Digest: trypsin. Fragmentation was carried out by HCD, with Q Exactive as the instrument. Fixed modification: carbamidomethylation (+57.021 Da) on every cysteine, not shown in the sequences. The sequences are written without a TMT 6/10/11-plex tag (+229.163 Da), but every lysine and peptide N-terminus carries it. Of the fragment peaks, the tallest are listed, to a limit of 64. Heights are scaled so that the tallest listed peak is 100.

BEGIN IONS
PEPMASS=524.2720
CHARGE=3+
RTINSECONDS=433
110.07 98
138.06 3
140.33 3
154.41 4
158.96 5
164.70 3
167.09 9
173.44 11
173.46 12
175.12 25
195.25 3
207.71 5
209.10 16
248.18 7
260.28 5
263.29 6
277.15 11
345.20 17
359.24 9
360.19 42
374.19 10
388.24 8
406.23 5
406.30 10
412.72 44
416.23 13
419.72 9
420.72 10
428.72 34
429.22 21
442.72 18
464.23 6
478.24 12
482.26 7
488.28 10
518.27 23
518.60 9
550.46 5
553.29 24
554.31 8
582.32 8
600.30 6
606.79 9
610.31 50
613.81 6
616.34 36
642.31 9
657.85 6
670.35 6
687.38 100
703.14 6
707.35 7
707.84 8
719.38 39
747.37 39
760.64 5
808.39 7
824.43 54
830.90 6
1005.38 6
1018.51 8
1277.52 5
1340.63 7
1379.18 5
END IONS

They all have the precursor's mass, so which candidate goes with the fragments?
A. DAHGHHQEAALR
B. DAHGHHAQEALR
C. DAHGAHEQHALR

B fits best.

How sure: firm
Matched peaks:
* 110.07 = Imm-H
* 175.12 = y1
* 209.10 = int(AH)
* 277.15 = b3²⁺
* 345.20 = b1
* 359.24 = y3
* 374.19 = b5²⁺
* 388.24 = a2
* 412.72 = y7²⁺
* 416.23 = b2
* 442.72 = b6²⁺
* 478.24 = b7²⁺
* 488.28 = y4
* 518.27 = precursor-H2O³⁺
* 518.60 = precursor-NH3³⁺
* 553.29 = b3
* 582.32 = a4
* 606.79 = b9²⁺
* 610.31 = b4
* 613.81 = y11²⁺
* 616.34 = y5
* 642.31 = b10²⁺
* 670.35 = y6-NH3
* 687.38 = y6
* 719.38 = a5
* 747.37 = b5
* 824.43 = y7
* 1018.51 = y9